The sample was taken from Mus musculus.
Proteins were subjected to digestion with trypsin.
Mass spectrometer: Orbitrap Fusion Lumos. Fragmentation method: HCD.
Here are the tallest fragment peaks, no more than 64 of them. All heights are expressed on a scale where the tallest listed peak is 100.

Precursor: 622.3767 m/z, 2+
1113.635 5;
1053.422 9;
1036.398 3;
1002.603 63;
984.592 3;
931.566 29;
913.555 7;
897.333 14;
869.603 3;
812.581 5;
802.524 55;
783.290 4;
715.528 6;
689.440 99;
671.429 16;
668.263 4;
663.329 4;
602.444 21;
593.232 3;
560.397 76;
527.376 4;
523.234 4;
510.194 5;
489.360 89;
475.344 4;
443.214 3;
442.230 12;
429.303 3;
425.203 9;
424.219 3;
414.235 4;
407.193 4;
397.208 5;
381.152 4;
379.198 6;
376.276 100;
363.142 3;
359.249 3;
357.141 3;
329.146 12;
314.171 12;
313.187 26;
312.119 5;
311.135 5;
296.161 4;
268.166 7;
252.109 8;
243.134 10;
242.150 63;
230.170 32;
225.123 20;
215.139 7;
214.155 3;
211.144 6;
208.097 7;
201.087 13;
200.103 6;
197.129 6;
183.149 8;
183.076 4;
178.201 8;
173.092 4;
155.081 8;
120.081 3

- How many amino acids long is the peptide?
  It has 9 residues.

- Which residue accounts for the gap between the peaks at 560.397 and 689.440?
  Gap: 129.043 | Match: glutamate (E) | Residue mass: 129.043

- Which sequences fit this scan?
  1. LQAEIEALK(+229.16) 99%

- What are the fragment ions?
  376.276  y1+
689.440  y4+
489.360  y2+
560.397  y3+
242.150  b2+
1002.603  y7+
802.524  y5+
230.170  intact tag
931.566  y6+
313.187  b3+
225.123  b2-NH3+
671.429  y4-H2O+
201.087  int. AE
314.171  int. AEI
329.146  int. QAE
442.230  b4+
243.134  int. EI
425.203  b4-NH3+
913.555  y6-H2O+
215.139  int. EI-CO
200.103  int. QA
311.135  int. QAE-H2O
1113.635  y8-NH3+
173.092  int. AE-CO
183.076  int. AE-H2O
296.161  b3-NH3+
414.235  a4+
984.592  y7-H2O+
214.155  a2+
424.219  b4-H2O+
359.249  y1-NH3+
443.214  int. AEIE

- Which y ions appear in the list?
  y1, y2, y3, y4, y5, y6 and y7.

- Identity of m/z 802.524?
  The peak at m/z 802.524 is y5+: the last 5 residues (IEALK), charge 1+.